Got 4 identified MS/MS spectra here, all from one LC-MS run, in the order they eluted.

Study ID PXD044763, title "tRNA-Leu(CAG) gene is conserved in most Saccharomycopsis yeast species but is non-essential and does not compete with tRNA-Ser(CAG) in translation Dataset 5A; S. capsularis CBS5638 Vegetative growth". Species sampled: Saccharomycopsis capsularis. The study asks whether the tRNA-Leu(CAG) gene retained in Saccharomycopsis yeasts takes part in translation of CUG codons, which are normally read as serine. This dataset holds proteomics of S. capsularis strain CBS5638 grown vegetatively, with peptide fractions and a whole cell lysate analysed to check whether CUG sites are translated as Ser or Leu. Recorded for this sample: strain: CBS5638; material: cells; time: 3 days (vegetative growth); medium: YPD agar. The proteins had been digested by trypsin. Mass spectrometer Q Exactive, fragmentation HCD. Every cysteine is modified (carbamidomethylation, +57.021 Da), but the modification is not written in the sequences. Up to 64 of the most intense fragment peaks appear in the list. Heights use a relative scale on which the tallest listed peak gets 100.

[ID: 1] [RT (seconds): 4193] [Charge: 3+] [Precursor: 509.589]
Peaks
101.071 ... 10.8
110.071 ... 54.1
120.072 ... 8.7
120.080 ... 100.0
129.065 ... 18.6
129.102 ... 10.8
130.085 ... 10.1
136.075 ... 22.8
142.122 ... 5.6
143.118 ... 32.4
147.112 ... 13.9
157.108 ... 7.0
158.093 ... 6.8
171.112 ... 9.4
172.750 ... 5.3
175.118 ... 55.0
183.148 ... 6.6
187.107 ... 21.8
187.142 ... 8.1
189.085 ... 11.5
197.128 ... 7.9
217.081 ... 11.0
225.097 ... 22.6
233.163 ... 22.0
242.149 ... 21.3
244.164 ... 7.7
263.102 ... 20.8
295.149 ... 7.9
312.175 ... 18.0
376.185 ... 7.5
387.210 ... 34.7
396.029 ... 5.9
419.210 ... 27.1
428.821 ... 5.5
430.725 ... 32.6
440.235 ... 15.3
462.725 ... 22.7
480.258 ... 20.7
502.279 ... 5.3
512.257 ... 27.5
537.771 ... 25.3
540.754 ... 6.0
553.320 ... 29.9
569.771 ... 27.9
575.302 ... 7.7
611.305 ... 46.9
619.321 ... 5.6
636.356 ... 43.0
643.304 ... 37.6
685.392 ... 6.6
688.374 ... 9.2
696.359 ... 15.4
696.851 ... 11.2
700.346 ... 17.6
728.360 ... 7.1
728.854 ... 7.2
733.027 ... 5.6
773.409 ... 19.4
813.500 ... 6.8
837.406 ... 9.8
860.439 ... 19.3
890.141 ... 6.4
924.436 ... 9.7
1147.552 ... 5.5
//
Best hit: AGIFDVSHM(ox)LQHR
Reliability: 99%
Mods: oxidation on M9
Theoretical neutral mass: 1525.7460 Da
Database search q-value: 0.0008
Observed mass: 1525.745 Da
Ion assignments: 175.12: y1, 312.18: y2, 440.24: y3, 553.32: y4, 700.35: y5, 837.41: y6, 419.21: y6²⁺, 924.44: y7, 462.73: y7²⁺, 512.26: y8²⁺, 569.77: y9²⁺, 643.30: y10²⁺, 728.36: y12²⁺, 129.07: b2, 242.15: b3, 157.11: y1-H2O, 158.09: y1-NH3, 295.15: y2-NH3, 636.36: y5-CH4SO, 773.41: y6-CH4SO, 387.21: y6-CH4SO²⁺, 860.44: y7-CH4SO, 430.73: y7-CH4SO²⁺, 480.26: y8-CH4SO²⁺, 537.77: y9-CH4SO²⁺, 611.31: y10-CH4SO²⁺, 696.36: y12-CH4SO²⁺, 101.07: a2, 143.12: int. GI-CO, 171.11: int. GI, 187.11: int. VS, 225.10: int. SH, 263.10: int. FD, 376.19: int. IFD, 110.07: immonium H, 120.08: immonium F

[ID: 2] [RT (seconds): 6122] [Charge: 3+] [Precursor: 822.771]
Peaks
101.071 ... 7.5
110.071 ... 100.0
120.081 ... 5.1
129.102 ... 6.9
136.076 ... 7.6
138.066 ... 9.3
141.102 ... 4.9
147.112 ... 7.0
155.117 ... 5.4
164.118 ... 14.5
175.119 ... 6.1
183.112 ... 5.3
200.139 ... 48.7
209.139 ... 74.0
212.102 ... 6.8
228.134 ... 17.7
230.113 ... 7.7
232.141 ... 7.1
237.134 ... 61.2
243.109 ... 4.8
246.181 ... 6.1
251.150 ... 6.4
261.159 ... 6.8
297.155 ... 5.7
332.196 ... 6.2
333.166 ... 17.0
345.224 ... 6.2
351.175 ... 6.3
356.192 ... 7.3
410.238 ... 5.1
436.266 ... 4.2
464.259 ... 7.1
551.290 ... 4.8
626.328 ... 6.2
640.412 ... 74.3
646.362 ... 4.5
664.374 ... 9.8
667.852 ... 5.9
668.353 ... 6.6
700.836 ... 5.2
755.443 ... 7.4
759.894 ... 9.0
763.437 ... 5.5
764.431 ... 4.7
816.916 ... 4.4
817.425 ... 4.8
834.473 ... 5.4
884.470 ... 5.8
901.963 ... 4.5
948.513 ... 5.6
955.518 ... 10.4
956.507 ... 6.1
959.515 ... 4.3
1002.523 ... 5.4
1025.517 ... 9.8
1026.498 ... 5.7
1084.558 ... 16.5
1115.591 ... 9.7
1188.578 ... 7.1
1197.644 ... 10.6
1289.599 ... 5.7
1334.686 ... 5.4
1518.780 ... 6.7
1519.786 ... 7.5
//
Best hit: HVNLSLVANPSHLEAEDPVVLGR
Reliability: 99%
Mods: none
Theoretical neutral mass: 2465.3027 Da
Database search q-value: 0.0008
Observed mass: 2465.291 Da
Ion assignments: 175.12: y1, 232.14: y2, 345.22: y3, 640.41: y6, 755.44: y7, 884.47: y8, 955.52: y9, 1084.56: y10, 1197.64: y11, 1334.69: y12, 667.85: y12²⁺, 1518.78: y14, 759.89: y14²⁺, 816.92: y15²⁺, 901.96: y17²⁺, 1115.59: y21²⁺, 237.13: b2, 351.18: b3, 464.26: b4, 551.29: b5, 664.37: b6, 763.44: b7, 834.47: b8, 948.51: b9, 333.17: b3-H2O, 646.36: b6-H2O, 626.33: b12-H2O²⁺, 209.14: a2, 436.27: a4, 200.14: int. NL-CO, 212.10: int. NP, 228.13: int. NL, 251.15: int. HL, 110.07: immonium H, 668.35: y12²⁺+i, 1519.79: y14+i

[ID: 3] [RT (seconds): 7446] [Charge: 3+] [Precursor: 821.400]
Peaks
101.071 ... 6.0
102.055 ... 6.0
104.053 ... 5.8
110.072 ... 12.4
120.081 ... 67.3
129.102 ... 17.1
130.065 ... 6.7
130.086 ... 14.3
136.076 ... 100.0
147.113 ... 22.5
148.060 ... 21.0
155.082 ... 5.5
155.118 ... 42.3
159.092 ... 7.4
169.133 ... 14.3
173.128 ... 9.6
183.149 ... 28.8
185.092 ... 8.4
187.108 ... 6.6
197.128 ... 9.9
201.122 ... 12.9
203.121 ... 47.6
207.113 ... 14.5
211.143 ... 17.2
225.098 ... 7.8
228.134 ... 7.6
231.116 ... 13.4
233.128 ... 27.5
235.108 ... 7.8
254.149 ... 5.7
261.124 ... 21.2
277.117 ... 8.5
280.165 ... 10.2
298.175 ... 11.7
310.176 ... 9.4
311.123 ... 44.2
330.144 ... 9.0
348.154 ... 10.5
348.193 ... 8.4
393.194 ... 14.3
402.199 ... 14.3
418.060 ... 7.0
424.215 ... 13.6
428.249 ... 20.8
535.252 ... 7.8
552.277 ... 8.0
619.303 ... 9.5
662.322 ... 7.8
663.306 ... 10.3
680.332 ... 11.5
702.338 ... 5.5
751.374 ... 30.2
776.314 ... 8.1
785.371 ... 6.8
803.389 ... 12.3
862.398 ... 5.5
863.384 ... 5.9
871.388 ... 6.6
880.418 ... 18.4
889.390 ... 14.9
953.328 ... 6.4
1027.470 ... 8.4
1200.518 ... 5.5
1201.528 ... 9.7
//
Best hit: VMPYSTGLTTPLSSFEAQQNYK
Reliability: 90%
Mods: none
Theoretical neutral mass: 2461.1835 Da
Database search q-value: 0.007
Observed mass: 2461.178 Da
Ion assignments: 147.11: y1, 310.18: y2, 424.22: y3, 552.28: y4, 680.33: y5, 751.37: y6, 880.42: y7, 1027.47: y8, 1201.53: y10, 231.12: b2, 129.10: y1-H2O, 130.09: y1-NH3, 535.25: y4-NH3, 663.31: y5-NH3, 862.40: y7-H2O, 863.38: y7-NH3, 203.12: a2, 173.13: int. LS-CO, 183.15: int. PL-CO, 201.12: int. LS, 207.11: int. SF-CO, 211.14: int. PL, 233.13: int. PY-CO, 235.11: int. SF, 261.12: int. PY, 277.12: int. FE, 280.17: int. PLS-H2O, 298.18: int. PLS, 330.14: int. PYS-H2O, 348.15: int. PYS, 619.30: int. PYSTGL, 101.07: immonium Q, 102.06: immonium E, 104.05: immonium M, 120.08: immonium F, 136.08: immonium Y

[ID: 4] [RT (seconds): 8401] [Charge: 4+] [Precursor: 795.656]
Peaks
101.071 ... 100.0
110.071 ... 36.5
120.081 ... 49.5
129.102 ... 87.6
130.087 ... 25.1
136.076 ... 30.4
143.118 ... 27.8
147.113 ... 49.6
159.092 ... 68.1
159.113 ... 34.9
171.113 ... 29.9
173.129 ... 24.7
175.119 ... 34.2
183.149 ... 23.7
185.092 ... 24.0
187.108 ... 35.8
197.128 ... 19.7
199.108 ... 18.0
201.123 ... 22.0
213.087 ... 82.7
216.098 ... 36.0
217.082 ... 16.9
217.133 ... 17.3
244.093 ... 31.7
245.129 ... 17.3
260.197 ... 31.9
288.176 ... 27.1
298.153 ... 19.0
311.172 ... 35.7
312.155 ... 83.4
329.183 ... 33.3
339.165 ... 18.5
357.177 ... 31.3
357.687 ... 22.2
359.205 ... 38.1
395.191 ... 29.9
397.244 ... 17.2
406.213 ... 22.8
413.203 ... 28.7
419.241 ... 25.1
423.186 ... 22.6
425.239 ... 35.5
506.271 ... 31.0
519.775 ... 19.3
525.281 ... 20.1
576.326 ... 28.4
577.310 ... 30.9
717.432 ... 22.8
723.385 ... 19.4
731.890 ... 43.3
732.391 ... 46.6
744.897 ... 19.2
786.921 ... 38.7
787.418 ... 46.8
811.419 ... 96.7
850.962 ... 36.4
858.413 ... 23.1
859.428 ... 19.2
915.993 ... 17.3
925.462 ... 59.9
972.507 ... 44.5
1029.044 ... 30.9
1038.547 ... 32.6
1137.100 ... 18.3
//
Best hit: KWPTVDMPFSETGIQPDVIINPHAFPSR
Reliability: 90%
Mods: none
Theoretical neutral mass: 3178.5910 Da
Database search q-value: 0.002
Observed mass: 3178.595 Da
Ion assignments: 175.12: y1, 359.21: y3, 506.27: y4, 577.31: y5, 357.69: y6²⁺, 811.42: y7, 406.21: y7²⁺, 925.46: y8, 1038.55: y9, 519.78: y9²⁺, 576.33: y10²⁺, 731.89: y13²⁺, 858.41: b7, 859.43: b15²⁺, 245.13: y2-NH3, 723.39: y13-NH3²⁺, 786.92: y14-H2O²⁺, 787.42: y14-NH3²⁺, 298.15: b2-NH3, 312.16: int. PDV, 413.20: int. PTVD, 425.24: int. PDVI, 101.07: immonium Q, 110.07: immonium H, 120.08: immonium F, 159.09: immonium W, 732.39: y13²⁺+i